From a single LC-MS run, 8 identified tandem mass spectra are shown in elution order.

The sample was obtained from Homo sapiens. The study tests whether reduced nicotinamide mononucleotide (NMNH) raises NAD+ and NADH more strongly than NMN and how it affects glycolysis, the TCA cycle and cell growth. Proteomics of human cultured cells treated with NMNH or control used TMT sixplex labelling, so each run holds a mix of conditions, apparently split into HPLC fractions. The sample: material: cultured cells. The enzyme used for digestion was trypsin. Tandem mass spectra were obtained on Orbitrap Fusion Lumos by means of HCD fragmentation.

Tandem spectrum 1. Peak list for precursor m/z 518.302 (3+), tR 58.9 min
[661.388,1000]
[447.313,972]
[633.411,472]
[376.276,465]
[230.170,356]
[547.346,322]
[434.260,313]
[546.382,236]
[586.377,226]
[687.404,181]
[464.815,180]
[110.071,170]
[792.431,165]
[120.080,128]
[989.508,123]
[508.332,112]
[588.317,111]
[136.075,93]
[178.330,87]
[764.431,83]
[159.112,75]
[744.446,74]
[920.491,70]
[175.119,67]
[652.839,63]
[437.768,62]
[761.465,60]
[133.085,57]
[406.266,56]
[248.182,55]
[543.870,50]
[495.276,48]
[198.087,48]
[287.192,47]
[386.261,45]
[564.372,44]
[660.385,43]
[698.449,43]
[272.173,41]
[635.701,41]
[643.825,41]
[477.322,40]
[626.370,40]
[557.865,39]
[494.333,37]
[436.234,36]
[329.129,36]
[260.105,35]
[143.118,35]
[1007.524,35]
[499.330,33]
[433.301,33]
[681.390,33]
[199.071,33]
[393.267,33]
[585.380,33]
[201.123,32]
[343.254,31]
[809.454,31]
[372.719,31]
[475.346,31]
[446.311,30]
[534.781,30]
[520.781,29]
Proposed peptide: [TMT6plex]-GFINMQSVAK[TMT6plex]
Chance of being right: 99%
Not ruled out: none in contention
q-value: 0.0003; Order not shown by the fragments: none
Peaks accounted for:
[661.388,1000] b4
[447.313,972] y2
[633.411,472] y4
[376.276,465] y1
[230.170,356] intact tag
[547.346,322] b3
[434.260,313] b2
[546.382,236] y3
[586.377,226] unknown
[687.404,181] unknown
[464.815,180] unknown
[110.071,170] unknown
[792.431,165] b5
[120.080,128] immonium F
[989.508,123] b7-18
[508.332,112] unknown
[588.317,111] unknown
[136.075,93] unknown
[178.330,87] unknown
[764.431,83] a5
[159.112,75] unknown
[744.446,74] y5-17
[920.491,70] b6
[175.119,67] unknown
[652.839,63] unknown
[437.768,62] unknown
[761.465,60] y5
[133.085,57] unknown
[406.266,56] a2
[248.182,55] unknown
[543.870,50] unknown
[495.276,48] unknown
[198.087,48] unknown
[287.192,47] b1
[386.261,45] unknown
[564.372,44] unknown
[660.385,43] unknown
[698.449,43] unknown
[272.173,41] unknown
[635.701,41] unknown
[643.825,41] unknown
[477.322,40] unknown
[626.370,40] unknown
[557.865,39] unknown
[494.333,37] unknown
[436.234,36] unknown
[329.129,36] unknown
[260.105,35] internal MQ
[143.118,35] unknown
[1007.524,35] b7
[499.330,33] unknown
[433.301,33] unknown
[681.390,33] unknown
[199.071,33] unknown
[393.267,33] unknown
[585.380,33] unknown
[201.123,32] unknown
[343.254,31] unknown
[809.454,31] unknown
[372.719,31] unknown
[475.346,31] unknown
[446.311,30] unknown
[534.781,30] unknown
[520.781,29] unknown

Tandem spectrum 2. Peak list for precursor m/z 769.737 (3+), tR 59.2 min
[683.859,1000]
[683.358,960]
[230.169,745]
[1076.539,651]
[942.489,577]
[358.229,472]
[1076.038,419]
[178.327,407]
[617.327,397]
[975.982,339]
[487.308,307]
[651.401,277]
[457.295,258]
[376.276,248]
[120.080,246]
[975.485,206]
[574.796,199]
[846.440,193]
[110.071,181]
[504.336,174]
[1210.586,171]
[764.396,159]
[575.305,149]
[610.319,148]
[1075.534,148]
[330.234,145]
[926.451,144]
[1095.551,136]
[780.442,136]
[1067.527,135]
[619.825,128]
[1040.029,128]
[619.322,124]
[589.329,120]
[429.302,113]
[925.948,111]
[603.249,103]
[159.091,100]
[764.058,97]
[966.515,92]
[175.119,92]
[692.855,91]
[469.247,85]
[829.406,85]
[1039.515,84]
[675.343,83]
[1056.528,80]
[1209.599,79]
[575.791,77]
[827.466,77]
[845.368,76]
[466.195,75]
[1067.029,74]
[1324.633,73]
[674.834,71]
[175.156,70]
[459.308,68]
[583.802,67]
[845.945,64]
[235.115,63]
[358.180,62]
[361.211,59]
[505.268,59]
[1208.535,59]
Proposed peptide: [TMT6plex]-QVC[Carbamidomethyl]PLDNREWEFQK[TMT6plex]
Chance of being right: 99%
Not ruled out: none in contention
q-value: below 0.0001; Order not shown by the fragments: P4-L5
Peaks accounted for:
[683.859,1000] y8(2+) M+1
[683.358,960] y8(2+)
[230.169,745] intact tag
[1076.539,651] unknown
[942.489,577] b6
[358.229,472] b1
[1076.038,419] unknown
[178.327,407] unknown
[617.327,397] b3
[975.982,339] y13(2+) M+1
[487.308,307] y2-17
[651.401,277] y3
[457.295,258] b2
[376.276,248] y1
[120.080,246] immonium F
[975.485,206] y13(2+)
[574.796,199] unknown
[846.440,193] unknown
[110.071,181] unknown
[504.336,174] y2
[1210.586,171] unknown
[764.396,159] b10(2+)
[575.305,149] unknown
[610.319,148] unknown
[1075.534,148] unknown
[330.234,145] a1
[926.451,144] y12(2+) M+1
[1095.551,136] y6
[780.442,136] y4
[1067.527,135] unknown
[619.825,128] unknown
[1040.029,128] unknown
[619.322,124] unknown
[589.329,120] a3
[429.302,113] a2
[925.948,111] y12(2+)
[603.249,103] unknown
[159.091,100] immonium W
[764.058,97] p-17(3+)
[966.515,92] y5
[175.119,92] unknown
[692.855,91] unknown
[469.247,85] unknown
[829.406,85] unknown
[1039.515,84] b7-17
[675.343,83] unknown
[1056.528,80] b7
[1209.599,79] unknown
[575.791,77] unknown
[827.466,77] b5
[845.368,76] unknown
[466.195,75] unknown
[1067.029,74] unknown
[1324.633,73] b9-17
[674.834,71] y8-17(2+)
[175.156,70] unknown
[459.308,68] unknown
[583.802,67] unknown
[845.945,64] y11(2+)
[235.115,63] unknown
[358.180,62] unknown
[361.211,59] unknown
[505.268,59] unknown
[1208.535,59] unknown

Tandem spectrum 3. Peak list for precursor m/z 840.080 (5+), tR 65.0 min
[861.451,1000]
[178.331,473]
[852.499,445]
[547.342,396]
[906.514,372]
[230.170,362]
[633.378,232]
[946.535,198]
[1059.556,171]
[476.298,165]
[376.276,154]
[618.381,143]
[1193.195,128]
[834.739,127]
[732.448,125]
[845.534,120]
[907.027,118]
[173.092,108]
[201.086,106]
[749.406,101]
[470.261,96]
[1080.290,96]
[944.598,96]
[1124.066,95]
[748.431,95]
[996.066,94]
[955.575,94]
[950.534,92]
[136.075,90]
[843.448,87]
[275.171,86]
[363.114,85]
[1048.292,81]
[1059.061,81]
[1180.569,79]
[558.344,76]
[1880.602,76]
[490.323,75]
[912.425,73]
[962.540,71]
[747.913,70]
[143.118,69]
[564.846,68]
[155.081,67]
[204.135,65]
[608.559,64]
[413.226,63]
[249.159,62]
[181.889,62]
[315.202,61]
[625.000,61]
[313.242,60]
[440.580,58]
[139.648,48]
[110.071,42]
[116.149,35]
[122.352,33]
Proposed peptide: [TMT6plex]-GIASTSDPPTANIK[TMT6plex]PTPVVSTPSK[TMT6plex]VTAAAMAGNK[TMT6plex]
Chance of being right: 90%
Not ruled out: none in contention
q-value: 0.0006; Order not shown by the fragments: G1-S4, T5-D7, P9-K14, P15-V18, S20-T21, P22-T26
Peaks accounted for:
[861.451,1000] b7
[178.331,473] unknown
[852.499,445] y13(2+)
[547.342,396] y3
[906.514,372] b14(2+)
[230.170,362] intact tag
[633.378,232] unknown
[946.535,198] y15(2+)
[1059.556,171] unknown
[476.298,165] unknown
[376.276,154] y1
[618.381,143] y4
[1193.195,128] y20(2+)
[834.739,127] unknown
[732.448,125] unknown
[845.534,120] unknown
[907.027,118] unknown
[173.092,108] internal TA
[201.086,106] unknown
[749.406,101] y5
[470.261,96] unknown
[1080.290,96] y26(3+)
[944.598,96] unknown
[1124.066,95] unknown
[748.431,95] unknown
[996.066,94] y16(2+)
[955.575,94] unknown
[950.534,92] unknown
[136.075,90] unknown
[843.448,87] b7-18
[275.171,86] unknown
[363.114,85] unknown
[1048.292,81] unknown
[1059.061,81] unknown
[1180.569,79] unknown
[558.344,76] b4
[1880.602,76] unknown
[490.323,75] y2
[912.425,73] unknown
[962.540,71] y8
[747.913,70] unknown
[143.118,69] unknown
[564.846,68] unknown
[155.081,67] internal TA-18
[204.135,65] unknown
[608.559,64] unknown
[413.226,63] unknown
[249.159,62] unknown
[181.889,62] unknown
[315.202,61] unknown
[625.000,61] unknown
[313.242,60] unknown
[440.580,58] unknown
[139.648,48] unknown
[110.071,42] unknown
[116.149,35] unknown
[122.352,33] unknown

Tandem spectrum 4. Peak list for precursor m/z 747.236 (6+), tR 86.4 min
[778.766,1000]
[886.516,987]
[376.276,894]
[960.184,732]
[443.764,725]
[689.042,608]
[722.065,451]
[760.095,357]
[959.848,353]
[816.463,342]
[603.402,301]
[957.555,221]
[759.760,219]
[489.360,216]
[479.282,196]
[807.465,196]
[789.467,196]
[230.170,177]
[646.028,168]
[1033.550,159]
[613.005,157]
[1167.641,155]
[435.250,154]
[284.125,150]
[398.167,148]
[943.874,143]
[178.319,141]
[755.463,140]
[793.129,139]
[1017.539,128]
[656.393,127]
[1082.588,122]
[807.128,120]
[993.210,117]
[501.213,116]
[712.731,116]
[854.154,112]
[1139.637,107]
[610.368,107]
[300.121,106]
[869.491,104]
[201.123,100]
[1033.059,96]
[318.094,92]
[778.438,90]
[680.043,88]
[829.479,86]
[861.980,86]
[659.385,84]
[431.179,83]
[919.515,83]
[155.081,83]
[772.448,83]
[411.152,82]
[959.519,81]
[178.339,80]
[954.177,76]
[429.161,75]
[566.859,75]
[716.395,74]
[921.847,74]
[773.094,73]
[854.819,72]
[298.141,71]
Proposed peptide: [TMT6plex]-GQQLVMMPNK[TMT6plex]HNVEVLGILSDDVETDTVAPGENLK[TMT6plex]
Chance of being right: 99%
Not ruled out: none in contention
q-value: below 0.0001; Order not shown by the fragments: G1-L4, P8-H11, S20-D22, V23-V28, G31-E32
Peaks accounted for:
[778.766,1000] b17(3+)
[886.516,987] unknown
[376.276,894] y1
[960.184,732] b22(3+) M+1
[443.764,725] y6(2+)
[689.042,608] b14(3+)
[722.065,451] b15(3+)
[760.095,357] b16(3+) M+1
[959.848,353] b22(3+)
[816.463,342] b18(3+)
[603.402,301] y3
[957.555,221] y7
[759.760,219] b16(3+)
[489.360,216] y2
[479.282,196] y7(2+)
[807.465,196] unknown
[789.467,196] y5
[230.170,177] intact tag
[646.028,168] b13(3+)
[1033.550,159] unknown
[613.005,157] b12(3+)
[1167.641,155] b17(2+)
[435.250,154] y6-17(2+)
[284.125,150] internal PGE
[398.167,148] internal PGEN
[943.874,143] unknown
[178.319,141] unknown
[755.463,140] b5
[793.129,139] unknown
[1017.539,128] b7
[656.393,127] b4
[1082.588,122] b15(2+)
[807.128,120] unknown
[993.210,117] unknown
[501.213,116] unknown
[712.731,116] unknown
[854.154,112] b19(3+)
[1139.637,107] unknown
[610.368,107] unknown
[300.121,106] unknown
[869.491,104] unknown
[201.123,100] internal LS
[1033.059,96] b14(2+)
[318.094,92] internal SDD
[778.438,90] unknown
[680.043,88] unknown
[829.479,86] unknown
[861.980,86] b11(2+)
[659.385,84] unknown
[431.179,83] internal LSDD
[919.515,83] unknown
[155.081,83] internal PG
[772.448,83] y5-17
[411.152,82] unknown
[959.519,81] unknown
[178.339,80] unknown
[954.177,76] unknown
[429.161,75] unknown
[566.859,75] unknown
[716.395,74] unknown
[921.847,74] unknown
[773.094,73] unknown
[854.819,72] unknown
[298.141,71] unknown

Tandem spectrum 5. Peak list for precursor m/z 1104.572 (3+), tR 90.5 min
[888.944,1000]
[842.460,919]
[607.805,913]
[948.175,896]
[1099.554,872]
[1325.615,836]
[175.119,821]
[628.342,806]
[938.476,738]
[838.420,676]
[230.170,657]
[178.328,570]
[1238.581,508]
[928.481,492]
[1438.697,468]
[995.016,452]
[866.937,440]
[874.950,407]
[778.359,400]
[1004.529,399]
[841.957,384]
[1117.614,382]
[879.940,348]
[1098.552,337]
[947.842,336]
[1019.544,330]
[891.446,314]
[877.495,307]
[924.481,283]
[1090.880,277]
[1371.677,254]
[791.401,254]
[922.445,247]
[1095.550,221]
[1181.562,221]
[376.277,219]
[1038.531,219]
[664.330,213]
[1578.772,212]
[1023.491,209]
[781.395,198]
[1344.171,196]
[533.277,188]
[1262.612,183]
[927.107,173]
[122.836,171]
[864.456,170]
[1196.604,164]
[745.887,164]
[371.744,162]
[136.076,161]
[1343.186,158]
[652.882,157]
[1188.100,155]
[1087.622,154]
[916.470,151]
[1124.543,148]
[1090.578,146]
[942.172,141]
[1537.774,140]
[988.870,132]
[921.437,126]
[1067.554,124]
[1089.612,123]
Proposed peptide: [TMT6plex]-SSEMNILIPQDGDYREFPIPEQFK[TMT6plex]
Chance of being right: 90%
Not ruled out: none in contention
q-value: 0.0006; Order not shown by the fragments: S1-E3, M4-N5, P9-D13, Y14-F17, P18-I19, P20-F23
Peaks accounted for:
[888.944,1000] unknown
[842.460,919] unknown
[607.805,913] unknown
[948.175,896] unknown
[1099.554,872] unknown
[1325.615,836] unknown
[175.119,821] unknown
[628.342,806] unknown
[938.476,738] unknown
[838.420,676] unknown
[230.170,657] intact tag
[178.328,570] unknown
[1238.581,508] unknown
[928.481,492] unknown
[1438.697,468] unknown
[995.016,452] unknown
[866.937,440] unknown
[874.950,407] unknown
[778.359,400] b5
[1004.529,399] b7
[841.957,384] y11(2+)
[1117.614,382] b8
[879.940,348] unknown
[1098.552,337] p-18(3+)
[947.842,336] unknown
[1019.544,330] unknown
[891.446,314] b6
[877.495,307] y5
[924.481,283] unknown
[1090.880,277] unknown
[1371.677,254] unknown
[791.401,254] unknown
[922.445,247] unknown
[1095.550,221] unknown
[1181.562,221] unknown
[376.277,219] y1
[1038.531,219] unknown
[664.330,213] unknown
[1578.772,212] unknown
[1023.491,209] unknown
[781.395,198] unknown
[1344.171,196] unknown
[533.277,188] b3
[1262.612,183] unknown
[927.107,173] unknown
[122.836,171] unknown
[864.456,170] unknown
[1196.604,164] unknown
[745.887,164] unknown
[371.744,162] unknown
[136.076,161] immonium Y
[1343.186,158] unknown
[652.882,157] unknown
[1188.100,155] unknown
[1087.622,154] y7
[916.470,151] unknown
[1124.543,148] unknown
[1090.578,146] unknown
[942.172,141] unknown
[1537.774,140] unknown
[988.870,132] unknown
[921.437,126] unknown
[1067.554,124] unknown
[1089.612,123] a8

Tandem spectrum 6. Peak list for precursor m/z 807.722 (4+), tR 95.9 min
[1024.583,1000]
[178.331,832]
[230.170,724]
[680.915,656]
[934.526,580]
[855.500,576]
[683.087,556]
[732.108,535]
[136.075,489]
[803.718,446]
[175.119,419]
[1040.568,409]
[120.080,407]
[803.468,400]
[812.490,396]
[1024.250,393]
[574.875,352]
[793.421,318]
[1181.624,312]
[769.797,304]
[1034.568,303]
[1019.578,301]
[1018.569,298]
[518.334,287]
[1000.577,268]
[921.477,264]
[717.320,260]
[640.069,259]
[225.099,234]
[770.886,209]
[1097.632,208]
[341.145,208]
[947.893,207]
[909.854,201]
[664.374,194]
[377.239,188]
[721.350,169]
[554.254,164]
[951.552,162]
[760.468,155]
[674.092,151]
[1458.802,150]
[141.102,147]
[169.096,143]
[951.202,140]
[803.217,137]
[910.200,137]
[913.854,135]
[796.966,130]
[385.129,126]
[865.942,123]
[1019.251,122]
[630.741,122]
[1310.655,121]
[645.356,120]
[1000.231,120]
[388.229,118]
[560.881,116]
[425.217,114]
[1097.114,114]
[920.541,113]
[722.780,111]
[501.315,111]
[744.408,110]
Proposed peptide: [TMT6plex]-FISTK[TMT6plex]LPDK[TMT6plex]TVEFLQEYIVNR
Chance of being right: 99%
Not ruled out: none in contention
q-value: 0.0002; Order not shown by the fragments: I2-K5, P7-D8, K9-V11, V19-N20
Peaks accounted for:
[1024.583,1000] unknown
[178.331,832] unknown
[230.170,724] intact tag
[680.915,656] b8(2+)
[934.526,580] y13(2+)
[855.500,576] b16(3+)
[683.087,556] b12(3+)
[732.108,535] b13(3+)
[136.075,489] immonium Y
[803.718,446] p-17(4+) M+1
[175.119,419] y1
[1040.568,409] y15(2+)
[120.080,407] immonium F
[803.468,400] p-17(4+)
[812.490,396] b15(3+)
[1024.250,393] unknown
[574.875,352] b6(2+)
[793.421,318] y6
[1181.624,312] y9
[769.797,304] b14(3+)
[1034.568,303] y8
[1019.578,301] unknown
[1018.569,298] b20(3+)
[518.334,287] b5(2+)
[1000.577,268] unknown
[921.477,264] y7
[717.320,260] unknown
[640.069,259] b11(3+)
[225.099,234] unknown
[770.886,209] unknown
[1097.632,208] unknown
[341.145,208] unknown
[947.893,207] unknown
[909.854,201] b17(3+)
[664.374,194] y5
[377.239,188] b1
[721.350,169] unknown
[554.254,164] unknown
[951.552,162] unknown
[760.468,155] unknown
[674.092,151] unknown
[1458.802,150] unknown
[141.102,147] unknown
[169.096,143] unknown
[951.202,140] y20(3+)
[803.217,137] p-18(4+)
[910.200,137] unknown
[913.854,135] unknown
[796.966,130] unknown
[385.129,126] unknown
[865.942,123] unknown
[1019.251,122] unknown
[630.741,122] unknown
[1310.655,121] y10
[645.356,120] unknown
[1000.231,120] unknown
[388.229,118] y3
[560.881,116] unknown
[425.217,114] unknown
[1097.114,114] y16(2+)
[920.541,113] unknown
[722.780,111] unknown
[501.315,111] y4
[744.408,110] unknown

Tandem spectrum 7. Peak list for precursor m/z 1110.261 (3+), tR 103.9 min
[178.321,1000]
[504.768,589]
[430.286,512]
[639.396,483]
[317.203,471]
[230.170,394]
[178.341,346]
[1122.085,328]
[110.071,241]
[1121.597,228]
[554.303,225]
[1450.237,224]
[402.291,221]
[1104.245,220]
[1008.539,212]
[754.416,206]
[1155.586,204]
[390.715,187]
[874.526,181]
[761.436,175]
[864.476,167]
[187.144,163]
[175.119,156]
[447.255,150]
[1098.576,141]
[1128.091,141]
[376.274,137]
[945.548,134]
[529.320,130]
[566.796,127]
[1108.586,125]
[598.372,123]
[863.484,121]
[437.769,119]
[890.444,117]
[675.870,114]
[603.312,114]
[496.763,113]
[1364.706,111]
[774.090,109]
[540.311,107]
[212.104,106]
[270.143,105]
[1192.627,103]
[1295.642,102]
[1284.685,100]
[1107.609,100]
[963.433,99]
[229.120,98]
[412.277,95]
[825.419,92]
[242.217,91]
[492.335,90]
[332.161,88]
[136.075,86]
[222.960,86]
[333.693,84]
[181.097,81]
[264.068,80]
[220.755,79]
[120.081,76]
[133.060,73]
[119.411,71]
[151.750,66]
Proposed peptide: [TMT6plex]-SIPAYLAETLYYAMK[TMT6plex]GAGTDDHTLIR
Chance of being right: 90%
Not ruled out: none in contention
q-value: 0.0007; Order not shown by the fragments: P3-A4, T9-K15, G16-D20, H22-I25
Peaks accounted for:
[178.321,1000] unknown
[504.768,589] unknown
[430.286,512] b2
[639.396,483] y5
[317.203,471] b1
[230.170,394] intact tag
[178.341,346] unknown
[1122.085,328] unknown
[110.071,241] immonium H
[1121.597,228] unknown
[554.303,225] unknown
[1450.237,224] y24(2+)
[402.291,221] a2
[1104.245,220] p-18(3+)
[1008.539,212] unknown
[754.416,206] y6
[1155.586,204] y11
[390.715,187] unknown
[874.526,181] b6
[761.436,175] b5
[864.476,167] unknown
[187.144,163] unknown
[175.119,156] y1
[447.255,150] unknown
[1098.576,141] unknown
[1128.091,141] y18(2+)
[376.274,137] unknown
[945.548,134] b7
[529.320,130] unknown
[566.796,127] unknown
[1108.586,125] unknown
[598.372,123] b4
[863.484,121] unknown
[437.769,119] unknown
[890.444,117] unknown
[675.870,114] unknown
[603.312,114] unknown
[496.763,113] unknown
[1364.706,111] unknown
[774.090,109] unknown
[540.311,107] unknown
[212.104,106] unknown
[270.143,105] unknown
[1192.627,103] y19(2+)
[1295.642,102] unknown
[1284.685,100] y21(2+)
[1107.609,100] b16-17(2+)
[963.433,99] unknown
[229.120,98] unknown
[412.277,95] b2-18
[825.419,92] unknown
[242.217,91] unknown
[492.335,90] unknown
[332.161,88] internal PAY
[136.075,86] immonium Y
[222.960,86] unknown
[333.693,84] unknown
[181.097,81] unknown
[264.068,80] unknown
[220.755,79] unknown
[120.081,76] unknown
[133.060,73] unknown
[119.411,71] unknown
[151.750,66] unknown

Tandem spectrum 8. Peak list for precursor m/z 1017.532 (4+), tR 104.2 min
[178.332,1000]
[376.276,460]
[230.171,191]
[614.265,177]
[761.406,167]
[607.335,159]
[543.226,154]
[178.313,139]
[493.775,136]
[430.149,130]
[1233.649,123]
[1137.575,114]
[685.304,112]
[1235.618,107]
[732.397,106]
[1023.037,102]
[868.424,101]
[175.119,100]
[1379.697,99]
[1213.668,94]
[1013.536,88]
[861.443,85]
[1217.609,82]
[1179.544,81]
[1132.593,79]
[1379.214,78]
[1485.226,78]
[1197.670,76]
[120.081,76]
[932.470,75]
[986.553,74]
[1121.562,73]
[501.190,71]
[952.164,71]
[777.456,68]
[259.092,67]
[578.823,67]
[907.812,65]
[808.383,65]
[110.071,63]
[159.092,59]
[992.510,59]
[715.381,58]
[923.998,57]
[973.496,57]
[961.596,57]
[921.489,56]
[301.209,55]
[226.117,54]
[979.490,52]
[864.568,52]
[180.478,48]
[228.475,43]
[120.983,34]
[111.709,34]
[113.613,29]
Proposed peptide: [TMT6plex]-RQQIAC[Carbamidomethyl]IGGPPNIC[Carbamidomethyl]LDRLENWITSLAESQLQTR
Chance of being right: 90%
Not ruled out: none in contention
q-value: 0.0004; Order not shown by the fragments: R1-C6, I7-G8, P11-N12, I13-D16, R17-W21, S24-L25, S28-T32
Peaks accounted for:
[178.332,1000] unknown
[376.276,460] unknown
[230.171,191] intact tag
[614.265,177] unknown
[761.406,167] b12(2+)
[607.335,159] b9(2+)
[543.226,154] unknown
[178.313,139] unknown
[493.775,136] b6(2+)
[430.149,130] unknown
[1233.649,123] y11
[1137.575,114] unknown
[685.304,112] unknown
[1235.618,107] unknown
[732.397,106] y6
[1023.037,102] y17(2+)
[868.424,101] unknown
[175.119,100] y1
[1379.697,99] unknown
[1213.668,94] b9
[1013.536,88] unknown
[861.443,85] y7
[1217.609,82] unknown
[1179.544,81] unknown
[1132.593,79] y10
[1379.214,78] y23(2+)
[1485.226,78] unknown
[1197.670,76] unknown
[120.081,76] unknown
[932.470,75] y8
[986.553,74] b6
[1121.562,73] unknown
[501.190,71] unknown
[952.164,71] y24(3+)
[777.456,68] unknown
[259.092,67] unknown
[578.823,67] b8(2+)
[907.812,65] b21(3+)
[808.383,65] unknown
[110.071,63] unknown
[159.092,59] immonium W
[992.510,59] unknown
[715.381,58] y6-17
[923.998,57] unknown
[973.496,57] unknown
[961.596,57] unknown
[921.489,56] unknown
[301.209,55] unknown
[226.117,54] unknown
[979.490,52] unknown
[864.568,52] unknown
[180.478,48] unknown
[228.475,43] unknown
[120.983,34] unknown
[111.709,34] unknown
[113.613,29] unknown